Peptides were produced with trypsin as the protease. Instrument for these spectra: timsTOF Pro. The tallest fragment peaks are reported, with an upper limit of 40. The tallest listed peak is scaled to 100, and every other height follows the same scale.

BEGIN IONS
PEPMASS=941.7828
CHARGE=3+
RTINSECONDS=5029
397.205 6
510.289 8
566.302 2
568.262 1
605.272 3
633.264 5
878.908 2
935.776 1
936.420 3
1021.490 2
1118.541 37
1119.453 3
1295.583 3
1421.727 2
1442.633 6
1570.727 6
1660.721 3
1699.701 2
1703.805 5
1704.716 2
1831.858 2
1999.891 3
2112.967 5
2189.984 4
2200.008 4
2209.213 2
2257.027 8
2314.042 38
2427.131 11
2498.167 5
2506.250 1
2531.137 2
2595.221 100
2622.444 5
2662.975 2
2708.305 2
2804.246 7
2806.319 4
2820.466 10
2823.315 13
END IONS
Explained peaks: 1442.633 (y12), 1570.727 (y13), 878.908 (y14(2+)), 936.420 (y15(2+)), 1999.891 (y16), 2112.967 (y17), 2200.008 (y18), 2257.027 (y19), 2314.042 (y20), 2427.131 (y21), 2498.167 (y22), 2595.221 (y23), 2708.305 (y24), 397.205 (b4), 510.289 (b5), 935.776 (p-H2O(3+)), 2823.315 (p)
Interpretation: DLPALGGSLQDWKPGLYYGVDDQC(cam)R (confidence 99%)
Modifications: carbamidomethylation on C24 | Elemental formula: C125H187N33O40S | Calculated monoisotopic mass: 2822.3334 Da | Cleavages seen: 13 of 24 | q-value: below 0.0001 | Precursor neutral mass: 2822.327 Da
Probable co-eluting peptide: WSDPFPTC(cam)GAPLGC(cam)GTPPYLADADTR (3+, m/z 941.42): 633.264 (b5), 1021.490 (y9), 1118.541 (y10), 1119.453 (b10), 1703.805 (y16), 1704.716 (b16), 1831.858 (y18), 2189.984 (y21)